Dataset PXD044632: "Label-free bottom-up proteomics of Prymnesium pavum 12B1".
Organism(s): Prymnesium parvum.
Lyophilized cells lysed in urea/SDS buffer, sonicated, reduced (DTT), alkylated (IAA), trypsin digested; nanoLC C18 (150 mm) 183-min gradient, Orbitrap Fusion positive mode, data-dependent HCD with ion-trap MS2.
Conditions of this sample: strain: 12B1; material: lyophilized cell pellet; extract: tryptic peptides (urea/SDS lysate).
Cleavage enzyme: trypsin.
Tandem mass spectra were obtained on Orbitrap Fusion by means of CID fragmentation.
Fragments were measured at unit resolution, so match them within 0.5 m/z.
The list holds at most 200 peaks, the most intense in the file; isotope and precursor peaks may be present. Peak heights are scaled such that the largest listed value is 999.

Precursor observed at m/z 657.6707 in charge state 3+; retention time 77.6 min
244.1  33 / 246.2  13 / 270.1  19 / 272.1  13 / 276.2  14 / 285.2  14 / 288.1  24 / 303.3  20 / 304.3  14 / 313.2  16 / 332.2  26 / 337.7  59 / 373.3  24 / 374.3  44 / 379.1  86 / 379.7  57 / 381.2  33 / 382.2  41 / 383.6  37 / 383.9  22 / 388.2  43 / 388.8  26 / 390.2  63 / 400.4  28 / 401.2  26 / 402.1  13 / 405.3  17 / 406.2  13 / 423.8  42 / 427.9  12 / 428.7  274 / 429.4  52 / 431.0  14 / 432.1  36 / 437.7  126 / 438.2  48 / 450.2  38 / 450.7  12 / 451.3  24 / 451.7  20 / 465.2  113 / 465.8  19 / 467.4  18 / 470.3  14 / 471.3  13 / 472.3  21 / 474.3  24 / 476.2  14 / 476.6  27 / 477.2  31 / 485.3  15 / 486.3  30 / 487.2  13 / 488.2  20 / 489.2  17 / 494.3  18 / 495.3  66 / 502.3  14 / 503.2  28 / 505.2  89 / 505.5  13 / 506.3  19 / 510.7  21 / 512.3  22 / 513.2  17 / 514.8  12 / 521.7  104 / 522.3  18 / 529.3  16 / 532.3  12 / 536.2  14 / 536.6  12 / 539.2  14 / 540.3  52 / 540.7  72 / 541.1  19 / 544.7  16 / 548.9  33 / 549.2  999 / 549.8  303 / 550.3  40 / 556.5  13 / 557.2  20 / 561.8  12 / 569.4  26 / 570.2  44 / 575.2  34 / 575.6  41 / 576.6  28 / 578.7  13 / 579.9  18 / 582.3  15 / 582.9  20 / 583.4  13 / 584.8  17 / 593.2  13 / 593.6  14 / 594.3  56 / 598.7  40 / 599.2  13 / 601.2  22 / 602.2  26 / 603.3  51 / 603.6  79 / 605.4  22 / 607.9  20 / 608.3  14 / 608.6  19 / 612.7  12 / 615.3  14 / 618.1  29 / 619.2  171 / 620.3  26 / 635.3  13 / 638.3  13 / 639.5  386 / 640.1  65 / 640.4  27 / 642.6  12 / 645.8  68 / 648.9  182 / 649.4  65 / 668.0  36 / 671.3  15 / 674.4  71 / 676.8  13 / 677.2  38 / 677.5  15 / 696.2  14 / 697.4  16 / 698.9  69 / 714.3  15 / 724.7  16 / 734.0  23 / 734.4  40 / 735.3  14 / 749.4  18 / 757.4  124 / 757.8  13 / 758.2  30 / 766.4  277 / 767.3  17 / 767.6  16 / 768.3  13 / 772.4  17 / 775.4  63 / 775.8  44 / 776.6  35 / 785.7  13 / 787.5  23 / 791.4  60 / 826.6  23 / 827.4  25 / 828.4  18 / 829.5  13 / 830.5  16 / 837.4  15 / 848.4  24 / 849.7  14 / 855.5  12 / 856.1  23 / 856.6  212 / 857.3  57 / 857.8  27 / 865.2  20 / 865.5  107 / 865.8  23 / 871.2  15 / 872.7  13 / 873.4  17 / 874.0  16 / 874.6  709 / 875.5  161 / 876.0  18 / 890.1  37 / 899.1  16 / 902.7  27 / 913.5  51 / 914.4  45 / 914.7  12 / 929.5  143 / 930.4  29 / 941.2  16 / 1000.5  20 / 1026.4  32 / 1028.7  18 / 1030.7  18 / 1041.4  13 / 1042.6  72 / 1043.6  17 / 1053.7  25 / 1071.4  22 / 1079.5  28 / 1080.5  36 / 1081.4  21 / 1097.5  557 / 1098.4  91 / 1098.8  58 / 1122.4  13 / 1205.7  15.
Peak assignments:
m/z 390.2: y3 +SQR
m/z 505.2: y4 +D
m/z 619.2: y5 +N
m/z 766.4: y6 +F
m/z 929.5: y7 +Y
m/z 465.2: y7++
m/z 1000.5: y8 +A
m/z 1097.5: y9 +P
m/z 549.2: y9++
m/z 575.2: b6
m/z 674.4: b7 +V
m/z 775.4: b8 +T
m/z 874.6: b9 +V
m/z 437.7: b9++
m/z 1042.6: b11 +PA
m/z 521.7: b11++
m/z 757.4: b8-H2O
m/z 856.6: b9-H2O
m/z 428.7: b9-H2O++
m/z 620.3: y5 iso1
m/z 767.3: y6 iso1
m/z 875.5: b9 iso1
m/z 930.4: y7 iso1
m/z 1043.6: b11 iso1
m/z 1098.4: y9 iso1
Suggested sequence: PVAHAVVTVPAYFNDSQR - very high, 99%
PTMs: none | Explained intensity: 46% | Bond coverage: 10 of 17 | Taxon: Prymnesium parvum | Precursor neutral mass: 1969.990 Da